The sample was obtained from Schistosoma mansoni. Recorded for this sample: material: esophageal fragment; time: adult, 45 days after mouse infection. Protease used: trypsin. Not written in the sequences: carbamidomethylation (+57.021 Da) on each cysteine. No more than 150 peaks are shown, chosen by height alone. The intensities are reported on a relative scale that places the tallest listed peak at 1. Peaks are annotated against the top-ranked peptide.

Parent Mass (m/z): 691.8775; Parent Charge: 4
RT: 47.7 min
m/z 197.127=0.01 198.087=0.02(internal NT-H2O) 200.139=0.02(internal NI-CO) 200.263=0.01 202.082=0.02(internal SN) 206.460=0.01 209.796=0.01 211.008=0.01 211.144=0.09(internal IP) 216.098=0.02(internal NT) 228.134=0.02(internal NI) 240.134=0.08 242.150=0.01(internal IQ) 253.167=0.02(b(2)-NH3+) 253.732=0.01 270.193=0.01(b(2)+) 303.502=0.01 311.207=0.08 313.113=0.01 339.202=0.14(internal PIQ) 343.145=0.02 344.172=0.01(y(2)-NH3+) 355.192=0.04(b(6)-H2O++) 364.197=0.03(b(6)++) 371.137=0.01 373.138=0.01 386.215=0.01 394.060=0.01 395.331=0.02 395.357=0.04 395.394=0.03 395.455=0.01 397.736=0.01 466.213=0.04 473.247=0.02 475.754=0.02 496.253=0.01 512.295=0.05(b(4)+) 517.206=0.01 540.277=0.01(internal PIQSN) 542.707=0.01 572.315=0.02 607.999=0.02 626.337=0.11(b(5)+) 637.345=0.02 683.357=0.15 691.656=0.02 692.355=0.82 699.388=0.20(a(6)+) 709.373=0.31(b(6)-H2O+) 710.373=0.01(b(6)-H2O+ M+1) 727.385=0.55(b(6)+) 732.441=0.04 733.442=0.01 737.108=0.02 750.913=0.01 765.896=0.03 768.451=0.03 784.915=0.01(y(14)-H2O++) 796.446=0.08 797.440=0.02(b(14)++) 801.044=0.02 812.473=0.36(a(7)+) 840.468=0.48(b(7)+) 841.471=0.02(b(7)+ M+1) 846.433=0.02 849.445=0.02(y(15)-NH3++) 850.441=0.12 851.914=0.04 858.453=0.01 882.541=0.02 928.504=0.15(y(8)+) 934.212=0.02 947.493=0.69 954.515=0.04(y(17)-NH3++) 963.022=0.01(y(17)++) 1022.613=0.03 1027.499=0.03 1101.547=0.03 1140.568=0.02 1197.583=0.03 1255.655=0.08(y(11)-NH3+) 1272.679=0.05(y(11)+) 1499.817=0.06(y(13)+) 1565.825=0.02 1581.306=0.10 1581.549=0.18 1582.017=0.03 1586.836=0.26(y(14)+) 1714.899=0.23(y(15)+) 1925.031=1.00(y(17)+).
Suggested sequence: IRNQNTIPIQSNITSRPLATNAWR
Match confidence: highly likely
Competing matches: none in contention
Calculated monoisotopic mass: 2763.4892 Da; Mass error: -3.0 ppm; Explained intensity: 58%; Bond coverage: 11 of 23; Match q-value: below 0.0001; Organism: Schistosoma mansoni; Neutral mass: 2763.481 Da; Residues whose order the peaks leave open: I1-R2, N3-Q4, P8-I9, N12-I13, S15-R16, P17-R24